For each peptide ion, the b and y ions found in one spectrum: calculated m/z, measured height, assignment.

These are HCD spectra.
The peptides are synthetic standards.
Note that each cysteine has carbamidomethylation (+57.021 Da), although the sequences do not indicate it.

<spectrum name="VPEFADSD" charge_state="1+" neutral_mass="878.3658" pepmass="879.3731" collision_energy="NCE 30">
<mz>197.128 221.077 326.171 336.104 473.239 544.277 554.209 659.304 746.336 780.305</mz>
<rel_int>0.52 0.11 0.93 0.14 0.47 0.44 0.29 0.63 0.11 1.00</rel_int>
<assignment>"b2" "y2" "b3" "y3" "b4" "b5" "y5" "b6" "b7" "y7"</assignment>
</spectrum>

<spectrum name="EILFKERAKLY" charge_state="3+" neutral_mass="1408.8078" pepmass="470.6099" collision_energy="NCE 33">
<mz>182.081 243.134 295.165 390.224 454.272 527.806 558.332 584.348 614.874 640.890 650.398 779.441 907.536 1054.604</mz>
<rel_int>0.47 0.12 0.18 0.12 0.55 1.00 0.04 0.75 0.28 0.06 0.08 0.24 0.30 0.09</rel_int>
<assignment>"y1" "b2" "y2" "y6++" "y7++" "y8++" "b9++" "y9++" "b10++" "y10++" "y5" "y6" "y7" "y8"</assignment>
</spectrum>

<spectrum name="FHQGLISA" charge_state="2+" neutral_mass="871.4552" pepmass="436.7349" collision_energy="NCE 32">
<mz>177.087 285.135 290.171 392.211 413.193 470.215 583.299 696.383</mz>
<rel_int>1.00 0.47 0.02 0.02 0.21 0.29 0.65 0.18</rel_int>
<assignment>"y2" "b2" "y3" "b7++" "b3" "b4" "b5" "b6"</assignment>
</spectrum>

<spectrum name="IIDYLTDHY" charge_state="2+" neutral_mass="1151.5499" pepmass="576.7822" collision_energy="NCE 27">
<mz>182.081 227.175 319.140 342.202 434.167 505.266 520.240 535.215 648.299 811.362 926.389 1039.473</mz>
<rel_int>0.01 0.25 0.05 0.12 0.03 0.04 0.02 0.11 0.11 0.15 1.00 0.15</rel_int>
<assignment>"y1" "b2" "y2" "b3" "y3" "b4" "y8++" "y4" "y5" "y6" "y7" "y8"</assignment>
</spectrum>

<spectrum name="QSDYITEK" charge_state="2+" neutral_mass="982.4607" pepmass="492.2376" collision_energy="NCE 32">
<mz>147.113 216.098 276.155 327.179 331.125 377.203 490.287 653.350 768.377 837.362 855.409</mz>
<rel_int>0.41 0.04 0.23 0.02 0.02 1.00 0.55 0.26 0.24 0.03 0.16</rel_int>
<assignment>"y1" "b2" "y2" "y5++" "b3" "y3" "y4" "y5" "y6" "b7" "y7"</assignment>
</spectrum>

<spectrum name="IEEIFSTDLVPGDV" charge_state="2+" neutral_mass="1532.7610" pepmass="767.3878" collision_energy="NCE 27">
<mz>233.113 243.134 290.135 372.177 387.187 485.261 486.256 632.329 935.436 1048.520 1049.515 1147.588</mz>
<rel_int>0.04 0.02 0.02 0.04 1.00 0.03 0.04 0.03 0.08 0.05 0.02 0.04</rel_int>
<assignment>"y2" "b2" "y3" "b3" "y4" "b4" "y5" "b5" "b8" "b9" "y10" "b10"</assignment>
</spectrum>

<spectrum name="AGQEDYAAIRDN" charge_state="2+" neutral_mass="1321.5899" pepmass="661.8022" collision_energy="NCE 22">
<mz>129.066 133.061 248.088 257.124 386.167 404.189 501.194 517.273 538.262 588.310 595.775 597.773 626.284 659.347 664.257 735.294 806.332 822.410 919.416 937.437 1066.480 1075.517</mz>
<rel_int>0.06 0.02 0.05 0.37 0.32 0.99 0.36 0.49 0.15 0.72 0.16 0.42 0.14 1.00 0.29 0.32 0.34 0.63 0.45 0.75 0.71 0.08</rel_int>
<assignment>"b2" "y1" "y2" "b3" "b4" "y3" "b5" "y4" "b10++" "y5" "b11++" "y10++" "y11++" "y6" "b6" "b7" "b8" "y7" "b9" "y8" "y9" "b10"</assignment>
</spectrum>

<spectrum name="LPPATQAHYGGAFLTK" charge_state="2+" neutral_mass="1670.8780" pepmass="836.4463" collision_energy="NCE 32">
<mz>147.113 211.144 248.160 308.197 361.245 379.234 480.282 508.313 582.793 647.333 656.328 679.377 693.393 731.378 779.904 816.436 856.456 979.500 993.515 1064.552 1192.611 1293.659 1311.648 1364.696 1424.732 1461.749</mz>
<rel_int>0.07 0.18 0.12 0.02 0.04 0.02 0.01 0.04 0.02 0.04 0.08 0.02 0.11 0.26 1.00 0.02 0.11 0.02 0.11 0.09 0.04 0.08 0.07 0.05 0.02 0.44</rel_int>
<assignment>"y1" "b2" "y2" "b3" "y3" "b4" "b5" "y4" "b12++" "y12++" "b13++" "b7" "y7" "y14++" "y15++" "b8" "y8" "b9" "y9" "y10" "y11" "y12" "b13" "y13" "b14" "y14"</assignment>
</spectrum>

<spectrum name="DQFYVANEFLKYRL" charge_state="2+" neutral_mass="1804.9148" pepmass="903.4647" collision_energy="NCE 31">
<mz>244.093 288.203 391.161 451.266 541.803 554.225 577.322 579.361 626.856 653.293 692.445 708.388 724.330 781.922 837.917 839.514 845.951 967.416 968.556 1082.599 1153.636 1252.705 1415.768 1562.837</mz>
<rel_int>1.00 0.07 0.73 0.14 0.01 0.20 0.05 0.15 0.07 0.07 0.09 0.15 0.02 0.20 0.05 0.17 0.05 0.02 0.11 0.30 0.81 0.46 0.25 0.12</rel_int>
<assignment>"b2" "y2" "b3" "y3" "y8++" "b4" "y9++" "y4" "y10++" "b5" "y5" "y11++" "b6" "y12++" "b13++" "y6" "y13++" "b8" "y7" "y8" "y9" "y10" "y11" "y12"</assignment>
</spectrum>

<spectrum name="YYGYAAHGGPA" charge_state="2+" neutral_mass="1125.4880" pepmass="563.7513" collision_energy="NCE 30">
<mz>187.108 244.129 301.151 327.134 384.155 438.210 482.220 509.247 519.227 580.284 689.293 743.347 800.369 940.395 963.432</mz>
<rel_int>0.09 0.03 0.01 0.18 0.13 0.20 0.03 0.09 0.03 0.18 0.01 0.10 1.00 0.04 0.21</rel_int>
<assignment>"y2" "y3" "y4" "b2" "b3" "y5" "y10++" "y6" "b10++" "y7" "b6" "y8" "y9" "b9" "y10"</assignment>
</spectrum>